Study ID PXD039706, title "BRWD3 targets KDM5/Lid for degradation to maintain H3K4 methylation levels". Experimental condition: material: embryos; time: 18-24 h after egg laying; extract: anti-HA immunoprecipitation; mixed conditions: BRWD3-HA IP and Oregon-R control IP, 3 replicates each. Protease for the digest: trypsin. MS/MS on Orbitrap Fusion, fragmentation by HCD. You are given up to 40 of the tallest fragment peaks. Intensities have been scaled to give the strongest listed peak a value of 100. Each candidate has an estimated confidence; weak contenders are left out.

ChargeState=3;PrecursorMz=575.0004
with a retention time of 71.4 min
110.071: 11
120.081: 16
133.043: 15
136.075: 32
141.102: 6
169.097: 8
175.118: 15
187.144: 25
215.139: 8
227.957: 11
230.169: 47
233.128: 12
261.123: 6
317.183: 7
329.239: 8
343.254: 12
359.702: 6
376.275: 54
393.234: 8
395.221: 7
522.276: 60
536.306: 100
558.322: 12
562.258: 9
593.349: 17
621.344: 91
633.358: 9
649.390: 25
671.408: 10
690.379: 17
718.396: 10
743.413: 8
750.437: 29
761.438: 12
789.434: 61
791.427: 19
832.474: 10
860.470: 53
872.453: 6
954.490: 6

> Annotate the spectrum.
536.31 is y2 | 621.34 is b3 | 789.43 is b5 | 522.28 is b2 | 376.28 is y1 | 860.47 is b6 | 230.17 is intact tag | 136.08 is imm(Y) | 750.44 is y4 | 649.39 is y3 | 187.14 is internal IT-CO | 593.35 is a3 | 133.04 is imm(C(cam)) | 761.44 is a5 | 832.47 is a6 | 718.40 is b4 | 169.10 is internal PA | 393.23 is b1 | 215.14 is internal IT | 141.10 is internal PA-CO

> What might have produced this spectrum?
* [TMT6plex]-YEVPAAITLC[Carbamidomethyl]K[TMT6plex] | very high, 99%